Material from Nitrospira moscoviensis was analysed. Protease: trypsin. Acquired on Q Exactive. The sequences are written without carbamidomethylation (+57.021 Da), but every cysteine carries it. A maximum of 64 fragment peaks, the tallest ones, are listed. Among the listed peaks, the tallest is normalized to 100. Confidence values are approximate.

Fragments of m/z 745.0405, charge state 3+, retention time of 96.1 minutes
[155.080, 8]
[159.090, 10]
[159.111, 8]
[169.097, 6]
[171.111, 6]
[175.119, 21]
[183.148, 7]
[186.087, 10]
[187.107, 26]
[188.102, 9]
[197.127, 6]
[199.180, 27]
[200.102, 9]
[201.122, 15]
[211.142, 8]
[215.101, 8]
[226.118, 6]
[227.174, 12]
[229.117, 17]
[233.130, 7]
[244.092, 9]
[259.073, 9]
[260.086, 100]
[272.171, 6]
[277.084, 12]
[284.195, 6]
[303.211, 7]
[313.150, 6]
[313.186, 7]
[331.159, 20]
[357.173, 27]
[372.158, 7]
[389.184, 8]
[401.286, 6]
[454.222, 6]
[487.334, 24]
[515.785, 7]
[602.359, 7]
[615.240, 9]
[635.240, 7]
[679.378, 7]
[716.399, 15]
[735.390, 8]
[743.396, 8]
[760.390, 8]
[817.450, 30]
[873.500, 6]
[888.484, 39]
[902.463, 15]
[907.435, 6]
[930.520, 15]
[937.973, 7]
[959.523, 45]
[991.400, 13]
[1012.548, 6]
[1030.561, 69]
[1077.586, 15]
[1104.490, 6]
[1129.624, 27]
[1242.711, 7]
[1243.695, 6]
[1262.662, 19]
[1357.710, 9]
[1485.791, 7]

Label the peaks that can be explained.
303.211 is y2 +RK, 487.334 is y4 +AL, 602.359 is y5 +D, 716.399 is y6 +N, 817.450 is y7 +T, 888.484 is y8 +A, 959.523 is y9 +A, 1030.561 is y10 +A, 515.785 is y10^2, 1129.624 is y11 +V, 1242.711 is y12 +L, 679.378 is y13^2 +D, 1485.791 is y14 +Q, 743.396 is y14^2, 937.973 is y17^2 +EM[Oxidation]L, 260.086 is b3 +SGD, 635.240 is b6 +VEM[Oxidation], 991.400 is b9 +LQD, 1104.490 is b10 +L, 1012.548 is y10-H2O, 171.111 is internal-VA, 187.107 is internal-DV-CO, 201.122 is internal-VE-CO, 215.101 is internal-DV, 229.117 is internal-VE, 244.092 is internal-QD, 259.073 is internal-EM[Oxidation]-H2O, 277.084 is internal-EM[Oxidation], 313.186 is internal-VAAA, 357.173 is internal-LQD, 389.184 is internal-M[Oxidation]LQ

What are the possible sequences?
1. SGDVEM[Oxidation]LQDLVAAATNDALRK - near certain
Likely interfering peptide: LIGQFGTIEELLR [z=2] - 175.119 is y1, 227.174 is b2, 284.195 is b3, 401.286 is y3, 873.500 is y7, 930.520 is y8, 1077.586 is y9, 1262.662 is y11